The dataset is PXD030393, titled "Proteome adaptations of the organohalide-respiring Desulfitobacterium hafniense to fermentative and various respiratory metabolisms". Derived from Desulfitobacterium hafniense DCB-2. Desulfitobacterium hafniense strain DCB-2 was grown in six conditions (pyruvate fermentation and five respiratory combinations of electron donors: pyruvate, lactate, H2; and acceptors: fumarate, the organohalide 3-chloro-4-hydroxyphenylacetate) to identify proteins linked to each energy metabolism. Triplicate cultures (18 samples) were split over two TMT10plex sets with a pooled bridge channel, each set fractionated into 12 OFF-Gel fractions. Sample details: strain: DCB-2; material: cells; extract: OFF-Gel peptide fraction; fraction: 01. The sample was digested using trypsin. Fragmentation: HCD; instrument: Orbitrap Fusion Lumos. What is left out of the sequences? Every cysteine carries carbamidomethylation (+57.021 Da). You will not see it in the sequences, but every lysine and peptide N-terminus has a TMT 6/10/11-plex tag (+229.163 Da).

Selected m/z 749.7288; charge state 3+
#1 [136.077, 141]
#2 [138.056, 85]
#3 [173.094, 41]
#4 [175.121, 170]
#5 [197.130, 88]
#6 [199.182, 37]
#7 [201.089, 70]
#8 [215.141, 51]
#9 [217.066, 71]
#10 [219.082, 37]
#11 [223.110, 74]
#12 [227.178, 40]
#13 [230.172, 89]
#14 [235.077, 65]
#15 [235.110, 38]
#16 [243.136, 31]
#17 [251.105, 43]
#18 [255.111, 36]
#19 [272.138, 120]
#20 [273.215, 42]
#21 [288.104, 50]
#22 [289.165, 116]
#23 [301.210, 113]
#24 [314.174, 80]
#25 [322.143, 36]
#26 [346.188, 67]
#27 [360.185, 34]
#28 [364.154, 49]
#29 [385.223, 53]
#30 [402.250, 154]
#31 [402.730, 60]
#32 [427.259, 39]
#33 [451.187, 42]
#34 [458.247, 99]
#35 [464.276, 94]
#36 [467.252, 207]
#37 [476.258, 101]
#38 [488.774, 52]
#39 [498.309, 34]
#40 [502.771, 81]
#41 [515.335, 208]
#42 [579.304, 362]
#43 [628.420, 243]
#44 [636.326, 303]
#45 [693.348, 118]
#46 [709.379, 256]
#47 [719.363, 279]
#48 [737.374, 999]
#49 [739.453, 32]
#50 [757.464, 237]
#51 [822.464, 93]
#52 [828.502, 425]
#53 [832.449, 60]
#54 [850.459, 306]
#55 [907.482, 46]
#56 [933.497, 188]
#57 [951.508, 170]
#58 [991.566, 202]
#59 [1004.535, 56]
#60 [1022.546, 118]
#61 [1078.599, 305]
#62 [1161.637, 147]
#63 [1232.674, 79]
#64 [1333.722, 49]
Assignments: 175.12 (y1 +R), 289.17 (y2 +N), 402.25 (y3 +L), 515.34 (y4 +L), 628.42 (y5 +I), 757.46 (y6 +E), 828.50 (y7 +A), 991.57 (y8 +Y), 1078.60 (y9 +S), 301.21 (b1 +A), 464.28 (b2 +Y), 579.30 (b3 +D), 636.33 (b4 +G), 737.37 (b5 +T), 850.46 (b6 +I), 951.51 (b7 +T), 1022.55 (b8 +A), 272.14 (y2-NH3), 385.22 (y3-NH3), 498.31 (y4-NH3), 739.45 (y6-H2O), 1161.64 (y10-CH4SO), 1232.67 (y11-CH4SO), 1333.72 (y12-CH4SO), 719.36 (b5-H2O), 832.45 (b6-H2O), 933.50 (b7-H2O), 1004.54 (b8-H2O), 273.22 (a1), 709.38 (a5), 822.46 (a6), 173.09 (internal TA), 197.13 (internal TI-H2O), 199.18 (internal IL-CO), 201.09 (internal AE), 215.14 (internal TI), 217.07 (internal M[Oxidation]S-H2O), 219.08 (internal AM[Oxidation]), 223.11 (internal SY-CO), 227.18 (internal IL), 235.08 (internal M[Oxidation]S), 235.11 (internal YA), 243.14 (internal EI), 251.11 (internal SY), 314.17 (internal AEI), 322.14 (internal SYA), 364.15 (internal YAE), 427.26 (internal AEIL), 451.19 (internal SYAE), 136.08 (immonium Y), 230.17 (whole tag)
Suggested sequence: AYDGTITAM[Oxidation]SYAEILLNR
Confidence in the match: 0.99
Modified residues: oxidation on M9
Calculated mass: 2246.1456 Da
Precursor error: +8.4 ppm
Intensity explained: 87%
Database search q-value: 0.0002
Observed mass: 2246.165 Da
Residues the ladder does not order: none